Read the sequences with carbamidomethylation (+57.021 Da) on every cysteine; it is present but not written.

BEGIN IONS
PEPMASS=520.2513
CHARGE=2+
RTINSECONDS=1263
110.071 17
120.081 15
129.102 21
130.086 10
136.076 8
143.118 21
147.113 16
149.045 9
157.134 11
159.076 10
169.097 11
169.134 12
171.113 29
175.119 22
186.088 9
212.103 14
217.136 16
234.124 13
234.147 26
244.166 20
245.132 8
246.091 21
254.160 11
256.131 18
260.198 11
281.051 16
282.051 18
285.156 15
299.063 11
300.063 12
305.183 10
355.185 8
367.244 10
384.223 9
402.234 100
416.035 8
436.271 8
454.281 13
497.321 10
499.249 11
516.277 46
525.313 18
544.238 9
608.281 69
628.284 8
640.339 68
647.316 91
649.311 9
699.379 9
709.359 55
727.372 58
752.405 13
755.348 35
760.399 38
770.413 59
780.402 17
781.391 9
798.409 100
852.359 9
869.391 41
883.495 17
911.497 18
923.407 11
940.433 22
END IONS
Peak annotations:
175.12 y1
608.28 y6
755.35 y7
869.39 y8
940.43 y9
171.11 b2
285.16 b3
852.36 y8-NH3
923.41 y9-NH3
143.12 a2
120.08 immonium F
Rank 1: VANFSGMTGR
Reliability: firm, 99%
Modifications: none
Chemical formula: C43H70N14O14S
Calculated mass: 1038.4917 Da
Precursor error: -3.5 ppm
From protein: Serpin domain-containing protein (LOC107131803, A0A3Q1LMW6)
Position in protein: 312-321
Species: Bos taurus
Observed mass: 1038.488 Da
Order not fixed by the main ion series: S5-G9
Further peaks fit a co-eluting peptide: RPISADSAIMNPASK [z=3] - y1 147.11, b2 254.16, y3 305.18, b3 367.24, y4 402.23, y5 516.28, b5 525.31, b6 640.34, y6 647.32, b7 727.37, y7 760.40, b8 798.41, b9 911.50

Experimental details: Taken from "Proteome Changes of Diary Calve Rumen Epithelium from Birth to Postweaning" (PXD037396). Sampled organism(s): Bos taurus. Sample details: strain: Holstein; material: rumen epithelium. Proteins were proteolysed with trypsin. Run on Q Exactive HF, fragmented with HCD.